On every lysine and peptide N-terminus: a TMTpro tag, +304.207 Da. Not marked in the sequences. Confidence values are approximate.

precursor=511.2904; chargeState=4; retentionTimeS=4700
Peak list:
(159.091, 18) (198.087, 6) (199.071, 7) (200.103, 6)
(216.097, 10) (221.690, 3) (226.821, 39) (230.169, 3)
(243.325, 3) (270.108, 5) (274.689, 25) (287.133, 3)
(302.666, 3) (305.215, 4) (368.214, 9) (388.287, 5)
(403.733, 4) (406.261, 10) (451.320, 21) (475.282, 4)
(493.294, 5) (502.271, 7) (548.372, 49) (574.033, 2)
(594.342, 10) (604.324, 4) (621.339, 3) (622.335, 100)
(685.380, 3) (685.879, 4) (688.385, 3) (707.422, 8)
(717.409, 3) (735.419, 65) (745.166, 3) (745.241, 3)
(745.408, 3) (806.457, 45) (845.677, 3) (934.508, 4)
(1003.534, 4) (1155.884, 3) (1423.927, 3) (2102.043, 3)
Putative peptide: TSELAQSLSSWPK
ID confidence: 99%
Other contenders: none in contention
Modifications: only the fixed ones
Molecular formula: C79[13C]14H150N18[15N]4O28
Share of listed intensity explained: 76%
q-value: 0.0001
Observed mass: 2041.132 Da
Stretches of unproven order: S7-W11
Ions assigned:
451.320 y1
548.372 y2
274.689 y2 2+
406.261 b1
493.294 b2
622.335 b3
735.419 b4
806.457 b5
934.508 b6
475.282 b2-H2O
604.324 b3-H2O
717.409 b4-H2O
1003.534 b7-H2O
594.342 a3
707.422 a4
198.087 int QS-H2O
200.103 int AQ
216.097 int QS
287.133 int AQS
159.091 immonium W
305.215 tag ion

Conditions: Protein cleavage by trypsin. Mass spectrometer used: Orbitrap Fusion Lumos.